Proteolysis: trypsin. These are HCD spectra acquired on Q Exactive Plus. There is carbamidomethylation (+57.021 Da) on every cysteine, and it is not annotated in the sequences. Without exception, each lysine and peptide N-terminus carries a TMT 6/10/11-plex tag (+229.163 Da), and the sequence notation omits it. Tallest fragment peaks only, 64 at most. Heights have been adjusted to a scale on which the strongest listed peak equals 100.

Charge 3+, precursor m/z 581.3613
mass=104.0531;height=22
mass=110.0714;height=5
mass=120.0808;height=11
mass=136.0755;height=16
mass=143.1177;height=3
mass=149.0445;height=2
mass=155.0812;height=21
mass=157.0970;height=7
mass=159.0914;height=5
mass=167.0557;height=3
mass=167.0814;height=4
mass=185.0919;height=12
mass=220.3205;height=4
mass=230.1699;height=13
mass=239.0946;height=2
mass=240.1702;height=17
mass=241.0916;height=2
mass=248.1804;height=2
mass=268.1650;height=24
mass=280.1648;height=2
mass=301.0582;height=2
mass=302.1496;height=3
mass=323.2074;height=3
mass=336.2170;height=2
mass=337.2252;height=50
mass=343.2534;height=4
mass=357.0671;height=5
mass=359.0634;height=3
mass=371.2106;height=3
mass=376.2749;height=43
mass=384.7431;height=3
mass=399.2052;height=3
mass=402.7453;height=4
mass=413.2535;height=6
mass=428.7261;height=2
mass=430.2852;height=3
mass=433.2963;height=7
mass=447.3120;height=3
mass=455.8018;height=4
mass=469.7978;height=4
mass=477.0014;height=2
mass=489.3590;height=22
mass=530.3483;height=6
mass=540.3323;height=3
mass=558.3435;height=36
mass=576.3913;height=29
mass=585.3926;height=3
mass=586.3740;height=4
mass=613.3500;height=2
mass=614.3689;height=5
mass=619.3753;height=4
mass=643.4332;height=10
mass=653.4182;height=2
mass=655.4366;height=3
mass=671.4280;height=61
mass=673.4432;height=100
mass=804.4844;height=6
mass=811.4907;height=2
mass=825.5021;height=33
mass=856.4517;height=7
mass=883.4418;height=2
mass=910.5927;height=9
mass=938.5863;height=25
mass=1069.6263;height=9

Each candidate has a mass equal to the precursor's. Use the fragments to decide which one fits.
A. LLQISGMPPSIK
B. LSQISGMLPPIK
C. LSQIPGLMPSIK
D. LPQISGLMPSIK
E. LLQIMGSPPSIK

C, peptide LSQIPGLMPSIK. The b and y ions that match come to 7 for A, 6 for B, 14 for C, 11 for D and 7 for E.

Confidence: 99%
Interpreted peaks: imm M = 104.0531, internal-PG = 155.0812, internal-PS-28 = 157.0970, internal-PS-18 = 167.0814, internal-PS = 185.0919, cleaved tag = 230.1699, internal-IPG = 268.1650, y4(2+) = 337.2252, b1 = 343.2534, y1 = 376.2749, internal-PGLM = 399.2052, y5(2+) = 402.7453, b2 = 430.2852, y2 = 489.3590, a3 = 530.3483, b3-18 = 540.3323, b3 = 558.3435, y3 = 576.3913, a4 = 643.4332, b4-18 = 653.4182, y4-18 = 655.4366, b4 = 671.4280, y4 = 673.4432, y5 = 804.4844, b6 = 825.5021, a7 = 910.5927, b7 = 938.5863, b8 = 1069.6263